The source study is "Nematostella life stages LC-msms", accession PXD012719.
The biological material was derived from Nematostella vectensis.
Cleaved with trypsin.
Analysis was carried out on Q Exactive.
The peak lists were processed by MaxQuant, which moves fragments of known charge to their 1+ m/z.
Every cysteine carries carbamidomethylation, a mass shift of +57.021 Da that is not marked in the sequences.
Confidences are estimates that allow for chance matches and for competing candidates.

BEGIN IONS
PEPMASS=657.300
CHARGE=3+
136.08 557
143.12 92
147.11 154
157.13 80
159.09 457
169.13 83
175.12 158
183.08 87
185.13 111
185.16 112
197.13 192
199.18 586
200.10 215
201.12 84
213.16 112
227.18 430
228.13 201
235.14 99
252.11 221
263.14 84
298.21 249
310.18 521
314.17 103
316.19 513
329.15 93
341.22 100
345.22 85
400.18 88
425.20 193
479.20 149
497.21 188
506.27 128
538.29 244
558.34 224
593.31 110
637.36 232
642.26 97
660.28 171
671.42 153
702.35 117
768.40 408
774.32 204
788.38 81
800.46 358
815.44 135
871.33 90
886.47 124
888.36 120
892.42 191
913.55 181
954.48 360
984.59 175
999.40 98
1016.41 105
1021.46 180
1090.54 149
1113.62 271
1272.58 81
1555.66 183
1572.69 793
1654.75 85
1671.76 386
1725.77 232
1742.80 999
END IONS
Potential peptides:
#1 HNSGTYNNQWMVLDYK - 99%
Calculated mass: 1968.8788 Da | Explained intensity: 32% | Source protein: Phospholipase B-like (NEMVEDRAFT_v1g167825, A7S8R6) | Location: 298-313 | Neutral mass: 1968.878 Da | Residues the ladder does not order: H1-N2, S3-T5
Explained peaks:
- 136.08: immonium Y
- 147.11: y1
- 159.09: immonium W
- 252.11: b2
- 310.18: y2
- 425.20: y3
- 479.20: b5-H2O
- 497.21: b5
- 538.29: y4
- 637.36: y5
- 642.26: b6-H2O
- 660.28: b6
- 768.40: y6
- 774.32: b7
- 871.33: b8-NH3
- 888.36: b8
- 954.48: y7
- 1016.41: b9